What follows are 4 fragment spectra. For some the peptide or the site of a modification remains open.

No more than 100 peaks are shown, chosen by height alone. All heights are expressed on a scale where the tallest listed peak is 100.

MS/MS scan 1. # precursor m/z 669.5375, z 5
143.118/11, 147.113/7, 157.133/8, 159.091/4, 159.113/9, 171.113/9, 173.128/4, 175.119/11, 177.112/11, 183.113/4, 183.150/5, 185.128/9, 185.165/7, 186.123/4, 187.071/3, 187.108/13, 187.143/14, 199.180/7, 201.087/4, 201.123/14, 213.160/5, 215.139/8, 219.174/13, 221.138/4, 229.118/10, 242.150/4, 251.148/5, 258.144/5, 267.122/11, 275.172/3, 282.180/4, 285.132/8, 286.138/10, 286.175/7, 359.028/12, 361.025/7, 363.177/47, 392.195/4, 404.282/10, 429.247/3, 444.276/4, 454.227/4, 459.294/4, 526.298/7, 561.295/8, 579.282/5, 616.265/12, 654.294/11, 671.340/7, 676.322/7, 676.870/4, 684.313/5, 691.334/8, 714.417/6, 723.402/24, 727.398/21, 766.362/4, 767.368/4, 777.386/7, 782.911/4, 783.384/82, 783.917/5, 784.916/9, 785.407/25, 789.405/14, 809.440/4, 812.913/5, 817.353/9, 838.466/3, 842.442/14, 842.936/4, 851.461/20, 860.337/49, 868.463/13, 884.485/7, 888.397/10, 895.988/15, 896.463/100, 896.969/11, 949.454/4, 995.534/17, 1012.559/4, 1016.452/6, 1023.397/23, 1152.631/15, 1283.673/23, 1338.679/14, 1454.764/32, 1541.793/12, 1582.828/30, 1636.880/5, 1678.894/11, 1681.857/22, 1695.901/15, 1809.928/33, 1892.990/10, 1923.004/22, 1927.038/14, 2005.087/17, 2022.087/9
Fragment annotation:
ion	m/z
y1	175.119
int(SVV)	286.175
b5	616.265
b7	860.337
y15-H2O++	896.463
y15-H2O++ isotope	896.969
b8	1023.397
y20-NH3++	1152.631
y12	1454.764
y14	1695.901
y15	1809.928
y16	1923.004
y17-NH3	2005.087
y17	2022.087
Ranked matches:
1. RMPC[Carbamidomethyl]AEDYLSVVLNQLC[Carbamidomethyl]VLHEK[Methyl]TPVSDR (long shot, 25%)
2. RMPC[Carbamidomethyl]AEDYLSVVLNQLC[Carbamidomethyl]VLHEKTPVSD[Methyl]R (long shot, 10%)
3. RMPC[Carbamidomethyl]AEDYLSVVLNQLC[Carbamidomethyl]VLHE[Methyl]KTPVSDR (long shot, 5%)

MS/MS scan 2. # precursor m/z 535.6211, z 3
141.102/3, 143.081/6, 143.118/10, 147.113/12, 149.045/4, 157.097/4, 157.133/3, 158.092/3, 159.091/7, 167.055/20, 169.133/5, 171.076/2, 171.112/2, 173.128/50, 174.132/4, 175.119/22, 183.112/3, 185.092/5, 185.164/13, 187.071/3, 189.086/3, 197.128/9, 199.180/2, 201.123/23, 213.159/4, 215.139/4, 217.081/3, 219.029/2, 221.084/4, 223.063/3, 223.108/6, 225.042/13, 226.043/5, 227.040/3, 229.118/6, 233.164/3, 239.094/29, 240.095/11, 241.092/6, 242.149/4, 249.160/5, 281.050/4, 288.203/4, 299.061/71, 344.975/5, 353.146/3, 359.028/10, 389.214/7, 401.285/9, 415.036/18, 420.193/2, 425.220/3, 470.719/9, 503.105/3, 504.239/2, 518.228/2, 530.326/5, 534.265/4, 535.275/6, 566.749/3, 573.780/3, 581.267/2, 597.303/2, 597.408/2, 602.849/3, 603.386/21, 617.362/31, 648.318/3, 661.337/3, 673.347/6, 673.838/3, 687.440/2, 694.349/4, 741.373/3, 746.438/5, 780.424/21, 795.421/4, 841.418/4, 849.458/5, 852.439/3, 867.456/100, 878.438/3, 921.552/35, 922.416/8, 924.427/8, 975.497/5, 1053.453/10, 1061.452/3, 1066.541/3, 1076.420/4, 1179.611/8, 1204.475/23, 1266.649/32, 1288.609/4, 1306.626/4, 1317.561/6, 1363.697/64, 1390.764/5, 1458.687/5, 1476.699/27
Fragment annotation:
ion	m/z
b2	143.081
y1	147.113
y2-NH3	201.123
b3	242.149
y4	389.214
y5	504.239
y12-H2O++	673.347
y12-NH3++	673.838
b13++	694.349
y8	924.427
y9	1066.541
y10	1179.611
y11	1266.649
y12	1363.697
Ranked matches:
1. AAVPSIK[Methyl]FC[Carbamidomethyl]LDNGAK (very likely, 90%)
Calculated mass: 1603.8392 Da; Precursor error: +1.4 ppm; Share of listed intensity explained: 18%; Source protein: Phosphoglycerate kinase 1 (PGK1, P00558)

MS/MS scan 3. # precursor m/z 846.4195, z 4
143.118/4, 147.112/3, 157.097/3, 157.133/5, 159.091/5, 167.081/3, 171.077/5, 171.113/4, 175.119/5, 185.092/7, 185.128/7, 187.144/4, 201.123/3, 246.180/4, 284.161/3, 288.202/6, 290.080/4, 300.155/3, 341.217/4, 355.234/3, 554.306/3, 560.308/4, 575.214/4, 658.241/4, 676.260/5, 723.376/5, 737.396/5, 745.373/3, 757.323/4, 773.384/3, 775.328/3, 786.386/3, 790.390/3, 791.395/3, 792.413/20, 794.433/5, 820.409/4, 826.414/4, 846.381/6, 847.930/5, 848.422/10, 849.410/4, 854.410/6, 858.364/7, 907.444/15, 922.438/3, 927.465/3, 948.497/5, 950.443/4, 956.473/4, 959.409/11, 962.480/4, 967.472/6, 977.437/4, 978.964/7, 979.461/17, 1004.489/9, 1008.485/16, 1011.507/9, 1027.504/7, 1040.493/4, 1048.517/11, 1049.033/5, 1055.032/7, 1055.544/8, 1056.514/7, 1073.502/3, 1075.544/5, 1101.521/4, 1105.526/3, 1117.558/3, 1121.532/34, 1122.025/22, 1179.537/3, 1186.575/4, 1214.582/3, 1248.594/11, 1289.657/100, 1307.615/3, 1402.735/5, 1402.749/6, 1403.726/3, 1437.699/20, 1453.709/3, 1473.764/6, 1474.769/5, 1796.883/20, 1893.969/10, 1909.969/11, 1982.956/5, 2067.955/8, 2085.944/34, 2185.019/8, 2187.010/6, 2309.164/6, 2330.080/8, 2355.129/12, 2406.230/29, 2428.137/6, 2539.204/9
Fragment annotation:
ion	m/z
y1	175.119
y2	288.202
b2	290.080
int(TTP)	300.155
y4	554.306
b5	575.214
b6-H2O	658.241
b6	676.260
y13++	737.396
b7-H2O	757.323
b7	775.328
y6	792.413
b8-H2O	858.364
y7	907.444
b9-H2O	959.409
b9	977.437
y8	1008.485
y19++	1011.507
y20++	1055.032
y11	1289.657
y12	1402.749
y13	1473.764
y13 isotope	1474.769
y17	1893.969
y22	2309.164
y23	2406.230
Ranked matches:
1. C[Carbamidomethyl]EEGVTVTTPSLSGAGSYLALPALTN[Deamidated]THHELR (near certain, 99%)
Calculated mass: 3381.6511 Da; Precursor error: -0.6 ppm; Share of listed intensity explained: 38%; Source protein: Basement membrane-specific heparan sulfate proteoglycan core protein (HSPG2, P98160)

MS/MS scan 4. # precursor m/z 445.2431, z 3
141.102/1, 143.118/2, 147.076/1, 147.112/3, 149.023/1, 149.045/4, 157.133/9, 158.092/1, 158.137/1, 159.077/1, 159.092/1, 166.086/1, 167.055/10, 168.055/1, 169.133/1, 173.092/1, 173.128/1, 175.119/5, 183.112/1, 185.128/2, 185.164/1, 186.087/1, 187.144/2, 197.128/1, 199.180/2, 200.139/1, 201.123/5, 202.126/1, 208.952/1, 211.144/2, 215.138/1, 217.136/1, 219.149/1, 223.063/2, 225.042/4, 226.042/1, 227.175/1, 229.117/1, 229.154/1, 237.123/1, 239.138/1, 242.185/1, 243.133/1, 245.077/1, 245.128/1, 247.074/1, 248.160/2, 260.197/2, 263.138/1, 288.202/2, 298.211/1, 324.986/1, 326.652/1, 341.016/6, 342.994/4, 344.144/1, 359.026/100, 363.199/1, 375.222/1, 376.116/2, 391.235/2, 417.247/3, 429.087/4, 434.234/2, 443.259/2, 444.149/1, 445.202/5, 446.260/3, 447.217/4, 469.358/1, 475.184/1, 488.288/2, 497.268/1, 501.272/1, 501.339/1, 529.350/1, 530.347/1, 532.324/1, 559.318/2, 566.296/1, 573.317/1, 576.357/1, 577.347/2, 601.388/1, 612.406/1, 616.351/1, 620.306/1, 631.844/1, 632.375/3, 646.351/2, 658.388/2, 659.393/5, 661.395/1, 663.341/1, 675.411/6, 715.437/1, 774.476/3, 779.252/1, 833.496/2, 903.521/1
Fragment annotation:
ion	m/z
a2	157.133
y1-NH3	158.092
a2 isotope	158.137
y1	175.119
b2	185.128
y2-NH3	245.128
y3	363.199
y4	434.234
y8-H2O++	443.259
y9-NH3++	501.272
y5-NH3	559.318
y10-H2O++	566.296
y11++	631.844
y6-NH3	658.388
y6	675.411
y7	774.476
y8	903.521
Ranked matches:
1. ALMDEVVK[Methyl]ATSR (likely, 75%)

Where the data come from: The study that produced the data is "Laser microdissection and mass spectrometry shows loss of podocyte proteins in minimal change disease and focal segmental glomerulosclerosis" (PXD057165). This sample is of Homo sapiens origin. Observational proteomic study comparing podocyte proteins in laser-microdissected glomeruli from kidney biopsies of adults with minimal change disease and primary focal segmental glomerulosclerosis against membranous nephropathy (proteinuric control) and time-zero kidney transplant biopsies (nonproteinuric control). Each case was processed and analysed separately by label-free LC-MS/MS. Sample conditions: material: kidney glomeruli (laser-microdissected, FFPE biopsy); clinical group: membranous nephropathy. Cleaved with trypsin. These spectra were measured on Q Exactive.